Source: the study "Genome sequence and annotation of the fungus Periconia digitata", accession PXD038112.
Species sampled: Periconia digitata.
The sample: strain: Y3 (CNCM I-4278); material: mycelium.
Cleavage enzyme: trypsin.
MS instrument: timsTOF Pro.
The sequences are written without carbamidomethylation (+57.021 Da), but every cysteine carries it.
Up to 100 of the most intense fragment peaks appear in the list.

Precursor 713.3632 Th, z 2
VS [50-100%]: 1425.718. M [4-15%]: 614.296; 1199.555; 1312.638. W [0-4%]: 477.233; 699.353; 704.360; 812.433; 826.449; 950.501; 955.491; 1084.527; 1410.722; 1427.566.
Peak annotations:
- y5, 477.233
- y6, 614.296
- y8, 826.449
- y9, 955.491
- y10, 1084.527
- y11, 1199.555
- y12, 1312.638
- b7, 812.433
- precursor-H2O 2+, 704.360
- precursor, 1425.718
Peptide: ILDEELVHGGTSR
Probability correct: 99%
Calculated mass: 1424.7260 Da
Intensity explained: 96%
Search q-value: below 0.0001
Protein match: Ferric oxidoreductase domain-containing protein (PDIGIT_LOCUS15664, A0A9W4XZG1)
Position in protein: 643-655
Species: Periconia digitata
Stretches of unproven order: L6-V7, G9-R13